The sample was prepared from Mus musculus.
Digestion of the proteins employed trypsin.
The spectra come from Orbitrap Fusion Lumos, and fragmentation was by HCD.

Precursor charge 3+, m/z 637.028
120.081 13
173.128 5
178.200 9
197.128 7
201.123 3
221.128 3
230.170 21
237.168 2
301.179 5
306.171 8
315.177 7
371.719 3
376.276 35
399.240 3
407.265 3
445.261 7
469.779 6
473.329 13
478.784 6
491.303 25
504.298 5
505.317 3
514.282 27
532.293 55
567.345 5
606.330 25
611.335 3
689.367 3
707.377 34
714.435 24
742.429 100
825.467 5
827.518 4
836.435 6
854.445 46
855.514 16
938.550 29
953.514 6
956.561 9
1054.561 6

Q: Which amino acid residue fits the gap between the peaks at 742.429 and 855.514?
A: The difference is 113.085, which corresponds to leucine or isoleucine (L/I), residue mass 113.084.

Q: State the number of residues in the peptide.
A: It has 14 residues.

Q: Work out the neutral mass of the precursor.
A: (m/z − 1.00728) × 3 = 1908.062 Da.

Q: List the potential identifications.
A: [TMT6plex]-GASSPLITVFTDDK[TMT6plex] (secure, 99%)

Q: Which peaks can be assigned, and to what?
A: 742.429 -> b6 | 532.293 -> b4 | 854.445 -> y5 | 376.276 -> y1 | 707.377 -> y4 | 938.550 -> b8-H2O | 514.282 -> b4-H2O | 606.330 -> y3 | 491.303 -> y2 | 714.435 -> a6 | 230.170 -> tag ion | 855.514 -> b7 | 120.081 -> immonium F | 956.561 -> b8 | 445.261 -> b3 | 1054.561 -> y7 | 836.435 -> y5-H2O | 953.514 -> y6 | 173.128 -> internal TV-CO | 504.298 -> a4 | 827.518 -> a7 | 201.123 -> internal TV | 689.367 -> y4-H2O | 611.335 -> b5-H2O